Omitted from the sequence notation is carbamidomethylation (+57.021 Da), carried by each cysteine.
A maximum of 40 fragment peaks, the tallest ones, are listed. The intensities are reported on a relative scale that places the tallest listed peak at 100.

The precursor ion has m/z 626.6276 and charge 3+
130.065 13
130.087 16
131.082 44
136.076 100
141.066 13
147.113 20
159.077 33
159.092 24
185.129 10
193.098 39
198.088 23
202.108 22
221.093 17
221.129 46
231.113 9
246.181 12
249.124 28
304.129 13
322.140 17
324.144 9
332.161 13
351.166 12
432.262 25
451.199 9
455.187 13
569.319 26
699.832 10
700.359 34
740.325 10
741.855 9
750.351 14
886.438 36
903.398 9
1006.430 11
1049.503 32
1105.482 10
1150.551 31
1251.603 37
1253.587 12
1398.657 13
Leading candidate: ASGYTFTTYWMHWVK
Confidence: 99%
Could also be: none
Modifications: none | Theoretical neutral mass: 1876.8607 Da | Error: +0.2 ppm | Protein's organism: Mus musculus | Order taken from the database: A1-S2, G3-Y4
Peak annotations: [(130.087, "y1-NH3"), (131.082, "a2"), (136.076, "immonium Y"), (141.066, "b2-H2O"), (147.113, "y1"), (159.077, "b2"), (159.092, "immonium W"), (193.098, "int(GY-CO)"), (198.088, "b3-H2O"), (221.093, "int(GY)"), (221.129, "int(TF-CO)"), (231.113, "int(TF-H2O)"), (246.181, "y2"), (249.124, "int(TF)"), (304.129, "int(GYT-H2O)"), (322.140, "int(GYT)"), (324.144, "int(HW)"), (432.262, "y3"), (451.199, "int(TYW)"), (455.187, "int(WMH)"), (569.319, "y4"), (699.832, "y10 2+"), (700.359, "y5"), (741.855, "y11-NH3 2+"), (750.351, "y11 2+"), (886.438, "y6"), (1049.503, "y7"), (1150.551, "y8"), (1251.603, "y9"), (1398.657, "y10")]

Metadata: Sampled organism(s): Mus musculus. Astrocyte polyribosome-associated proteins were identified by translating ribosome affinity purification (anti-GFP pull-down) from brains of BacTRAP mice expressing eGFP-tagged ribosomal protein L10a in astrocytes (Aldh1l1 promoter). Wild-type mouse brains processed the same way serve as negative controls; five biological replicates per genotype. The digesting enzyme was trypsin. The measurements used Q Exactive HF as the mass spectrometer and HCD for fragmentation.